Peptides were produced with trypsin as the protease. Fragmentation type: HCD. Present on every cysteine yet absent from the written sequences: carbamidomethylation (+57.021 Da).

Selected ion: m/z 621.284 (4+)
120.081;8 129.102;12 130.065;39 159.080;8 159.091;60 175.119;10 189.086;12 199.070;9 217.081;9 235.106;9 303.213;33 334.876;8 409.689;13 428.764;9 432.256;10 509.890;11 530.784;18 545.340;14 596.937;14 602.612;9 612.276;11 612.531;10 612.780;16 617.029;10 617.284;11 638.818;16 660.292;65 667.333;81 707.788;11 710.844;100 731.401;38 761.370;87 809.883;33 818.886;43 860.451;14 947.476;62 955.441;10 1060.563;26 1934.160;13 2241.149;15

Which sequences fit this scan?
TGKDSGNWDTSGSELSEGELEKR, very strong

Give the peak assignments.
159.091 = imm. W, 175.119 = y1, 189.086 = internal TS, 199.070 = internal DT-H2O, 217.081 = internal DT, 303.213 = y2, 432.256 = y3, 530.784 = y9++, 545.340 = y4, 617.029 = p-NH3++++, 617.284 = p-NH3++++ isotope, 638.818 = y11++, 660.292 = b7, 667.333 = y12++, 710.844 = y13++, 731.401 = y6, 761.370 = y14++, 809.883 = y15-H2O++, 818.886 = y15++, 860.451 = y7, 947.476 = y8, 1060.563 = y9

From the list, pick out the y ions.
y1, y2, y3, y4, y6, y7, y8, y9, y11, y12, y13, y14 and y15.

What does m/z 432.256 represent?
Peak at m/z 432.256, assigned y3: the last 3 residues (EKR), charge 1+.

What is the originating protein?
Pre-mRNA-processing factor 40 homolog A (PRPF40A, O75400), residues 923 to 945.

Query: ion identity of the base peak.
m/z 710.844 is assigned as y13++, that is, the last 13 residues (SGSELSEGELEKR), charge 2+.